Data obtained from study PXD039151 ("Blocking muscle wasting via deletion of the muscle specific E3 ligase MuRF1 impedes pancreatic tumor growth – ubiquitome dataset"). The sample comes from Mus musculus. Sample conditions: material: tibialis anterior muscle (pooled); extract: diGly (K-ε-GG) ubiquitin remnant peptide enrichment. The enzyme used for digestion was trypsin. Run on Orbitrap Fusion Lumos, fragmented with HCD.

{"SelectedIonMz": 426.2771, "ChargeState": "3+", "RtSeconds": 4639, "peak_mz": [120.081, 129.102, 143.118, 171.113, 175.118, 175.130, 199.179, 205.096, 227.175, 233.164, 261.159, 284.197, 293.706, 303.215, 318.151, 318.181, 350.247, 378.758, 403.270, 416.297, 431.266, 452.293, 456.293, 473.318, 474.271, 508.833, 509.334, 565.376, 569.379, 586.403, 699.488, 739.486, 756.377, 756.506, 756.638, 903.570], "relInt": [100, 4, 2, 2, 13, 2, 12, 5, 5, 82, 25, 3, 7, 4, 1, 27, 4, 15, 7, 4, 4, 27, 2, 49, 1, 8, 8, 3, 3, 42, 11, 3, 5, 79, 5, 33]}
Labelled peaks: 120.081 imm. F, 143.118 GL-CO internal, 171.113 GL internal, 175.118 y1, 199.179 LL-CO internal, 205.096 FG internal, 227.175 LL internal, 233.164 a2, 261.159 b2, 284.197 GLI internal, 293.706 y5 2+, 303.215 y2, 318.181 LFG internal, 350.247 y6 2+, 378.758 y7 2+, 416.297 y3, 431.266 LLFG internal, 452.293 y8 2+, 456.293 y4-NH3, 473.318 y4, 508.833 y9 2+, 509.334 y9 2+ M+1, 565.376 y10 2+, 569.379 y5-NH3, 586.403 y5, 699.488 y6, 739.486 y7-NH3, 756.506 y7, 903.570 y8
Call: FLLFGLIGLKR
How sure: confident
Elemental formula: C64H105N15O12
Calculated mass: 1275.8067 Da
Mass error: +2.2 ppm
Matched intensity: 96%
Bonds covered: 10 of 10
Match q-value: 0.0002
Neutral mass: 1275.809 Da
Residues the ladder does not order: none